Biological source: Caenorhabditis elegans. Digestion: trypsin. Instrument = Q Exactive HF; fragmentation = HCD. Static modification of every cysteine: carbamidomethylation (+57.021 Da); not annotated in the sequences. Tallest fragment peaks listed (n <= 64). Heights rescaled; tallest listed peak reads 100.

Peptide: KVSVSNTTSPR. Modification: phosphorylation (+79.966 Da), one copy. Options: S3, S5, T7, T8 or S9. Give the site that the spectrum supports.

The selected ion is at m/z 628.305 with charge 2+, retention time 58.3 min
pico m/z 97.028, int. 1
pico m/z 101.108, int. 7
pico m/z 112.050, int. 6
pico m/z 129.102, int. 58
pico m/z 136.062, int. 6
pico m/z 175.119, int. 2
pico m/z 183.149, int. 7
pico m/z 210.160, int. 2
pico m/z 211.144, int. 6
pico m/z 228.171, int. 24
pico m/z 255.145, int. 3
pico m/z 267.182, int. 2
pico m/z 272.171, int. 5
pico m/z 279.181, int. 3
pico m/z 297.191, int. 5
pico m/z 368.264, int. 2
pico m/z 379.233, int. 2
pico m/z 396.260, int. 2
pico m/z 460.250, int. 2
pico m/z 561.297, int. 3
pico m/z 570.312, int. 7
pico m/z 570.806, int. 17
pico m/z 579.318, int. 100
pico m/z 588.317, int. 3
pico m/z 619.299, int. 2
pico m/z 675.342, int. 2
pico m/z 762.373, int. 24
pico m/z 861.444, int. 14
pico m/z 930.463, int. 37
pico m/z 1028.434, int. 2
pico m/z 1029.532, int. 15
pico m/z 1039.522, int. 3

Fits S3, not S5: y7 at 762.373 and y8 at 861.444. y5 at 561.297, y7 at 762.373 and y8 at 861.444 can be matched with the modification on S3, but not with it on T7. With the modification on S3 there is a fit to y5 at 561.297, y7 at 762.373 and y8 at 861.444; with it on T8 there is not. The modification is located at S3, i.e. KVS[Phospho]VSNTTSPR.

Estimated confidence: 99%
Peak identities:
579.318 precursor-H3PO4(2+)
930.463 y9-H3PO4
762.373 y7
228.171 b2
1029.532 y10-H3PO4
861.444 y8
101.108 a1
211.144 b2-NH3
272.171 y2
297.191 b3-H3PO4
255.145 y2-NH3
561.297 y5
675.342 y6
175.119 y1
1028.434 y9
210.160 b2-H2O
396.260 b4-H3PO4
619.299 precursor-H2O(2+)
460.250 y4